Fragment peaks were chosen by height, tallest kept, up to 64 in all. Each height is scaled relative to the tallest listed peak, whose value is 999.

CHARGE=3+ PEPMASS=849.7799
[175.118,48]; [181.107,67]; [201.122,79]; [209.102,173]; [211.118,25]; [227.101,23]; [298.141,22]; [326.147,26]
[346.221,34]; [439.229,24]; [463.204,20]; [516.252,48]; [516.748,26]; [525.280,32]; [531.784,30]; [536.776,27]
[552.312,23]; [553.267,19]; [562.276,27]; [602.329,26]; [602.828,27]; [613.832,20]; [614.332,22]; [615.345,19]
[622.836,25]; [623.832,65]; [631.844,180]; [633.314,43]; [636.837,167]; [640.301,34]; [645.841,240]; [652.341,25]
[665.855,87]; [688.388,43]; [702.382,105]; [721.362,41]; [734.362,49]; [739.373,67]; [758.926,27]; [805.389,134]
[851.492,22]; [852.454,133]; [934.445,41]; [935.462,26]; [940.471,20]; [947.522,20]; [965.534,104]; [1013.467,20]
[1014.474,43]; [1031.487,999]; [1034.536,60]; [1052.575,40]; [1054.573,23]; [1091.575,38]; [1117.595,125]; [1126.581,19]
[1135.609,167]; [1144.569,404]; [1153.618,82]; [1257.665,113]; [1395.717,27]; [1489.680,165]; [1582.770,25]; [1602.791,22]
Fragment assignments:
175.118 → y1
463.204 → y3
562.276 → y4
633.314 → y5
734.362 → y6
805.389 → y7
934.445 → y8
1031.487 → y9
516.252 → y9(2+)
1144.569 → y10
1257.665 → y11
1582.770 → y14
201.122 → b2
553.267 → b6
640.301 → b7
739.373 → b8
852.454 → b9
965.534 → b10
1052.575 → b11
1153.618 → b12
645.841 → b13(2+)
702.382 → b14(2+)
758.926 → b15(2+)
1013.467 → y9-18
1014.474 → y9-17
1126.581 → y10-18
721.362 → b8-18
947.522 → b10-18
1135.609 → b12-18
636.837 → b13-18(2+)
525.280 → a6
227.101 → internal-PE
298.141 → internal-PEA
326.147 → internal-STH
439.229 → internal-LSTH
Best hit: SLAGSHSVILSTHILPEATAVC(+57.02)QR, probability 99%
Molecular formula: C109H183N33O35S; Mass error: -3.8 ppm; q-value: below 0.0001; Protein match: ABC-type transport system, ATPase component (NITMOv2_1175, A0A0K2G9F7); Protein positions: 177-200; Organism: Nitrospira moscoviensis; Neutral mass: 2546.318 Da; Order taken from the database: S1-L2, A3-H6, C22-Q23

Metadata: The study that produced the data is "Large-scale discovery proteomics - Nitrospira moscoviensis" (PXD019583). The material is from Nitrospira moscoviensis. enzyme=trypsin. Acquisition instrument: Q Exactive.